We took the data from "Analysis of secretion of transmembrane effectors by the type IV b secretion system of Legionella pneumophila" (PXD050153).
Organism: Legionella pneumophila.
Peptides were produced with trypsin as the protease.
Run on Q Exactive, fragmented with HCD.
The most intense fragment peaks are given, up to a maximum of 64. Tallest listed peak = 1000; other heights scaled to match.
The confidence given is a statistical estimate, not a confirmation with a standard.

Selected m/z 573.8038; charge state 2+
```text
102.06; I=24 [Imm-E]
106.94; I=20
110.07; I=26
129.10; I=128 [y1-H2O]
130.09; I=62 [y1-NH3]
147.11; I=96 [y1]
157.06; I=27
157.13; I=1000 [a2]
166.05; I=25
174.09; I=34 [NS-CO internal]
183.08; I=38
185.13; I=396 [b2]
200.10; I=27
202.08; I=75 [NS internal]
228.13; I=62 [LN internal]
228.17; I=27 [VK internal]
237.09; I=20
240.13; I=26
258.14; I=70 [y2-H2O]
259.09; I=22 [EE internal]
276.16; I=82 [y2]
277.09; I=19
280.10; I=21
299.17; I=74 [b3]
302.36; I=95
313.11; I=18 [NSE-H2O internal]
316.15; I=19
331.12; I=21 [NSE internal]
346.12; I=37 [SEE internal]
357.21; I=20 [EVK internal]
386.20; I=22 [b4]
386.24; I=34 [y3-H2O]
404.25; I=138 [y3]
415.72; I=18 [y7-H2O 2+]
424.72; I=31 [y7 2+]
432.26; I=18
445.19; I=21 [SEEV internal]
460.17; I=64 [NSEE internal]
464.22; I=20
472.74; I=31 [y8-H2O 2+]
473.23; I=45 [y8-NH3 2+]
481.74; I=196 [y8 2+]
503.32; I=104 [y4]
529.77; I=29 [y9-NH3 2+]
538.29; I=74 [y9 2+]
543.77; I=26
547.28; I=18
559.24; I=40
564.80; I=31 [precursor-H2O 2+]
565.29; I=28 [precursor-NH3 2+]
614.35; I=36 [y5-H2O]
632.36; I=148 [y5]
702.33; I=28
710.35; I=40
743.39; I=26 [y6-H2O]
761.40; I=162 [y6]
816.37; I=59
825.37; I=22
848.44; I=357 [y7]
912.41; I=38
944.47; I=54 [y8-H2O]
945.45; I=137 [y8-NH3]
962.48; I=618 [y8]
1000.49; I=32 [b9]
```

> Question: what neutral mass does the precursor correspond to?
1145.593 Da [(m/z − 1.00728) × 2].

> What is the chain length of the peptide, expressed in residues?
10 residues in total.

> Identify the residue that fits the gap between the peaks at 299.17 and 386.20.
Observed difference: 87.03. Matching residue: serine (S). Residue mass: 87.03.

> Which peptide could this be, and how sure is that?
ALNSEEVKEK
ID confidence: near certain, 99%